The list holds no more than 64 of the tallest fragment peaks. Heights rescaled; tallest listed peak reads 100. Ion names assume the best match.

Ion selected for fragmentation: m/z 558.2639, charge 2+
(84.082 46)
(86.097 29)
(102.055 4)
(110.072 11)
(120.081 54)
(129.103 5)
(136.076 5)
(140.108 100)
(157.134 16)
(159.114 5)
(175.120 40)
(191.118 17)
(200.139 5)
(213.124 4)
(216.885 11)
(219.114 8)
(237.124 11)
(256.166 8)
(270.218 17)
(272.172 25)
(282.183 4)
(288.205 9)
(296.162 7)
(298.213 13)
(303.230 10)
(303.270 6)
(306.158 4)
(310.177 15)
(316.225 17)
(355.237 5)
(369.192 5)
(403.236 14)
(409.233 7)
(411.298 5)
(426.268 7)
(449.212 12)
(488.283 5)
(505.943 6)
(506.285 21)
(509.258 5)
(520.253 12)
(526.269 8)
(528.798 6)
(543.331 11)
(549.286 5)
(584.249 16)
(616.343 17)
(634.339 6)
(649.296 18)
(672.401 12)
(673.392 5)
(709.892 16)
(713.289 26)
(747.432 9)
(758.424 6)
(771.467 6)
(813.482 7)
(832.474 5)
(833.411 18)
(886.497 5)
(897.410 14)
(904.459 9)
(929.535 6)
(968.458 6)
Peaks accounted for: y1 +R 175.120, y4 +FM[+15.9949]D 584.249, y5 +E 713.289, y6 +K[+56.0262] 897.410, y6++ 449.212, y7 +A 968.458, b2 +FA 219.114, b3 +K[+56.0262] 403.236, y4-CH4SO 520.253, y5-CH4SO 649.296, y7-CH4SO 904.459, a2 191.118, p-CH4SO++ 526.269, immonium E 102.055, immonium F 120.081
Leading candidate: FAK[+56.0262]EFM[+15.9949]DR
Match confidence: 90%
PTMs: propionylation on K3 and oxidation on M6
Formula: C50H74N12O15S
Monoisotopic mass: 1114.5117 Da
Precursor error: +1.4 ppm
Bond coverage: 5 of 7
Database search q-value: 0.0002
Taxon: Homo sapiens
Neutral mass: 1114.513 Da
Order taken from the database: F5-D7

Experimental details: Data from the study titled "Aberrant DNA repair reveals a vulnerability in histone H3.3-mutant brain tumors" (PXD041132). Source organism: Homo sapiens. Sample conditions: strain: U2OS; material: cells (histone gel bands from total extract). Protease: trypsin. Acquired on Q Exactive HF with HCD.